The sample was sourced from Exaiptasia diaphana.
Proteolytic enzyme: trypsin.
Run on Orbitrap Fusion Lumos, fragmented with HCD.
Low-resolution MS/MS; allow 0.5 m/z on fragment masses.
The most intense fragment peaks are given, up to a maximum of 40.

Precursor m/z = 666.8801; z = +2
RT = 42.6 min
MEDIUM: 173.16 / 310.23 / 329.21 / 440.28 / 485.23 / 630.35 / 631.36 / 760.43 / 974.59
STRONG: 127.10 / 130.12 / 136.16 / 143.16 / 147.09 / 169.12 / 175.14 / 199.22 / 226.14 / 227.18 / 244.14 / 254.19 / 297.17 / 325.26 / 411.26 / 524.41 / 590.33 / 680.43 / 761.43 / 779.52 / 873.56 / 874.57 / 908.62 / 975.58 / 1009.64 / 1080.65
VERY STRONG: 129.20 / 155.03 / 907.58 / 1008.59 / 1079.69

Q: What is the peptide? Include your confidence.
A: GPVATGAVGVLTYK [99%]

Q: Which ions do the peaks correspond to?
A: [(147.09, "y1"), (310.23, "y2"), (411.26, "y3"), (524.41, "y4"), (680.43, "y6"), (779.52, "y7"), (907.58, "y9"), (1008.59, "y10"), (1079.69, "y11"), (590.33, "y12²⁺"), (155.03, "b2"), (254.19, "b3"), (325.26, "b4"), (129.20, "y1-H2O"), (761.43, "y7-H2O"), (127.10, "a2"), (226.14, "a3"), (297.17, "a4"), (136.16, "immonium Y"), (908.62, "y9 M+1"), (1009.64, "y10 M+1"), (1080.65, "y11 M+1")]

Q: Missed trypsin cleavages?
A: Count: 0.

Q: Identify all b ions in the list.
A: b2, b3 and b4.

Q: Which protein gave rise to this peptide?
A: Actinoporin (A0A913X8E7), residues 84 to 97.

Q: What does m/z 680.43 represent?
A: That peak, m/z 680.43, is y6: the last 6 residues (GVLTYK), charge 1+.